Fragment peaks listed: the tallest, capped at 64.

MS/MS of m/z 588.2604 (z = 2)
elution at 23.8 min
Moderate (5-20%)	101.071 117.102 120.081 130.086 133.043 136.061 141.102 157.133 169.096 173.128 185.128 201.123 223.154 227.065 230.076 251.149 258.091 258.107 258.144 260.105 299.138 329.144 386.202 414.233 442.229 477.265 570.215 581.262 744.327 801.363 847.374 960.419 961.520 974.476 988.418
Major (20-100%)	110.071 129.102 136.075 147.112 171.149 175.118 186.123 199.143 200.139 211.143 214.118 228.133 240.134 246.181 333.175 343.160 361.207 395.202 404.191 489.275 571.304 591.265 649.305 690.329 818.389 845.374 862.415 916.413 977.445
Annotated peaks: 175.12 = y1 +R, 395.20 = y3 +GY, 581.26 = y5 +AD, 744.33 = y6 +Y, 845.37 = y7 +T, 916.41 = y8 +A, 260.11 = b2 +VC(cam), 133.04 = C(cam) immonium, 136.08 = Y immonium
Leading candidate: VC(cam)ATYADGYR
Confidence: almost certain, 99%
Modifications: carbamidomethylation on C2 | Elemental formula: C50H74N14O17S | Monoisotopic mass: 1174.5077 Da | Precursor error: -1.2 ppm | Intensity explained: 19% | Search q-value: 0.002 | Precursor neutral mass: 1174.506 Da
Another precursor seems to contribute: VVDNVC(cam)GAVSR, 2+, precursor 588.30. Ions: 199.14 = b2, 489.28 = y5, 649.31 = y6, 862.42 = y8, 977.45 = y9

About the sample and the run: Origin (species): Actinia fragacea. Experimental condition: material: nematocysts; extract: SDT buffer protein extract, trypsin digest. Proteins were cut into peptides with trypsin. The spectra were recorded on Q Exactive HF.